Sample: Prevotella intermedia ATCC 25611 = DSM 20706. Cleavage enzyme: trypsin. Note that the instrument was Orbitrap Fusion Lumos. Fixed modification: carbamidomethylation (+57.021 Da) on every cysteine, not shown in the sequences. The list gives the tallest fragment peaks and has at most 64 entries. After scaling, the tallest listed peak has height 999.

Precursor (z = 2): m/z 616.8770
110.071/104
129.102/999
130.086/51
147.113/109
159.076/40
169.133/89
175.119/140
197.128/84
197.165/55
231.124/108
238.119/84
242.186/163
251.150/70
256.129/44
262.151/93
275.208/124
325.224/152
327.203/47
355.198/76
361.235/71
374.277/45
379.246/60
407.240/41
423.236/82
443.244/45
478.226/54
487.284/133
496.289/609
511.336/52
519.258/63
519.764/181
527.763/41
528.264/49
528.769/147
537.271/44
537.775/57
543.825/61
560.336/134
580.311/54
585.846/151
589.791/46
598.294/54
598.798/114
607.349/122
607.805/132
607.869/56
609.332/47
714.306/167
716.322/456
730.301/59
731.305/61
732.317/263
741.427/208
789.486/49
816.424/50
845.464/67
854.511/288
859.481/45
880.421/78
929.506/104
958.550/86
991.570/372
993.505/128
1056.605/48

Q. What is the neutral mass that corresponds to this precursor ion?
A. The neutral mass is 1231.739 Da, from (m/z − 1.00728) × 2.

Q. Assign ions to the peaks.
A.
| m/z | ion |
|---|---|
| 147.113 | y1 +K |
| 275.208 | y2 +K |
| 374.277 | y3 +V |
| 511.336 | y4 +H |
| 741.427 | y6 +TE |
| 854.511 | y7 +L |
| 991.570 | y8 +H |
| 496.289 | y8^2 |
| 560.336 | y9^2 +K |
| 242.186 | b2 +IK |
| 379.246 | b3 +H |
| 859.481 | b7 |
| 958.550 | b8 +V |
| 543.825 | b9^2 +K |
| 129.102 | y1-H2O |
| 130.086 | y1-NH3 |
| 487.284 | y8-H2O^2 |
| 361.235 | b3-H2O |
| 607.869 | precursor-H2O^2 |
| 110.071 | Imm-H |

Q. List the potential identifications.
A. IKHLTEHVKK (firm)

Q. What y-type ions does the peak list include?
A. y1, y2, y3, y4, y6, y7, y8 and y9.

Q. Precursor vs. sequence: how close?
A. Error in ppm: -0.5 (calculated m/z 616.8773).

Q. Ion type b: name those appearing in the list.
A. b2, b3, b7, b8 and b9.

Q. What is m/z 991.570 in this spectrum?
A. You are looking at y8 at m/z 991.570, which corresponds to the last 8 residues (HLTEHVKK), charge 1+.